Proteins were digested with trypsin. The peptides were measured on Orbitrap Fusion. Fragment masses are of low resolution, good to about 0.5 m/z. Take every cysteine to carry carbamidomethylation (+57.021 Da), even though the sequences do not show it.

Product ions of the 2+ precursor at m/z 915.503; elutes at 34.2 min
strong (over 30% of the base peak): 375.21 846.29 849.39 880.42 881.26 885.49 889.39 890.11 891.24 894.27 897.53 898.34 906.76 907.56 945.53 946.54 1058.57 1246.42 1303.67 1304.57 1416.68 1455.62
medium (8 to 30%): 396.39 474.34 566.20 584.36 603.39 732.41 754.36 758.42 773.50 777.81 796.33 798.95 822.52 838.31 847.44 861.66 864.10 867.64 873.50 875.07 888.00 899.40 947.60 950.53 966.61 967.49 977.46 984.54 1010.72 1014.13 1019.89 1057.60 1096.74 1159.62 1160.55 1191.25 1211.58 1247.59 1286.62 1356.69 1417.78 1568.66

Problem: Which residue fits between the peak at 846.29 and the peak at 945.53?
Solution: The gap equals 99.24 and corresponds to valine (V), which has a residue mass of 99.07.

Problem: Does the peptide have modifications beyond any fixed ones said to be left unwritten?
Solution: No.

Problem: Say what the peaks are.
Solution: 375.21 y3, 474.34 y4, 603.39 y5, 732.41 y6, 846.29 y7, 945.53 y8, 1058.57 y9, 1159.62 y10, 1303.67 y12, 1416.68 y13, 758.42 y14++, 822.52 y16++, 584.36 b7, 885.49 b10, 984.54 b11, 1356.69 b14, 1455.62 b15, 1286.62 y12-NH3, 754.36 b9-H2O, 966.61 b11-H2O, 906.76 prec-H2O++, 847.44 y7 M+1, 946.54 y8 M+1, 1304.57 y12 M+1, 1417.78 y13 M+1

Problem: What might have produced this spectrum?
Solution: SVGAVIGSTLVNEEVLSR, probability 99%

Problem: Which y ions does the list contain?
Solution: y3, y4, y5, y6, y7, y8, y9, y10, y12, y13, y14 and y16.

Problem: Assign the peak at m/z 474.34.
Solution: The peak at m/z 474.34 is y4: the last 4 residues (VLSR), charge 1+.

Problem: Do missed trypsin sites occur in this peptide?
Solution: The peptide contains none.

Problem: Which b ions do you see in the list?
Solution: b7, b10, b11, b14 and b15.